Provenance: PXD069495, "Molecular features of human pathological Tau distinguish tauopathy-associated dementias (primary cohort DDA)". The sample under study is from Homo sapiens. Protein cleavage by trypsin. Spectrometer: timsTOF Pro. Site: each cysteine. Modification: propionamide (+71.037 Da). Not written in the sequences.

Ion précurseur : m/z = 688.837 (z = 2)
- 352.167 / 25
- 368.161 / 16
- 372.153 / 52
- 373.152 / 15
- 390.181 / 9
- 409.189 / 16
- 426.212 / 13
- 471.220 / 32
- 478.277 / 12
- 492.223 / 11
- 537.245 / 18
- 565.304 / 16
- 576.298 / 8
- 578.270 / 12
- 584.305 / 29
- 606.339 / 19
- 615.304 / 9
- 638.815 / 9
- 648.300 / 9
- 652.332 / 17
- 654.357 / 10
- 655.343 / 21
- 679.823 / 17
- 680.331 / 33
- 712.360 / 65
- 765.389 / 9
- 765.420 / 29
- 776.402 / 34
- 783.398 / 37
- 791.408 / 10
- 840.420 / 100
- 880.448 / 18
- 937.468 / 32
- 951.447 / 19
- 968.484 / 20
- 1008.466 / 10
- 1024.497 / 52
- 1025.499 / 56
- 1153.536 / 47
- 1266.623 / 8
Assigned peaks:
- y3, 372.153
- y4, 471.220
- y5, 584.305
- y6, 655.343
- y7, 712.360
- y8, 783.398
- y9, 840.420
- y10, 968.484
- y11, 1025.499
- b3, 352.167
- b4, 409.189
- b5, 537.245
- b13²⁺, 615.304
- y8-H2O, 765.389
- y10-NH3, 951.447
- y11-NH3, 1008.466
- y12-NH3²⁺, 578.270
- parent-H2O²⁺, 679.823
- parent-NH3²⁺, 680.331
Call: FGFGQGAGALVHSE - 99%
Mods: none
Calculated mass: 1375.6521 Da
Bonds covered: 10 of 13
From protein: Cysteine and glycine-rich protein 1 (CSRP1, P21291)
Organism: Homo sapiens
Precursor neutral mass: 1375.659 Da
Peptide ends: one end was not made by the enzyme
Order not fixed by the main ion series: F1-F3, H12-S13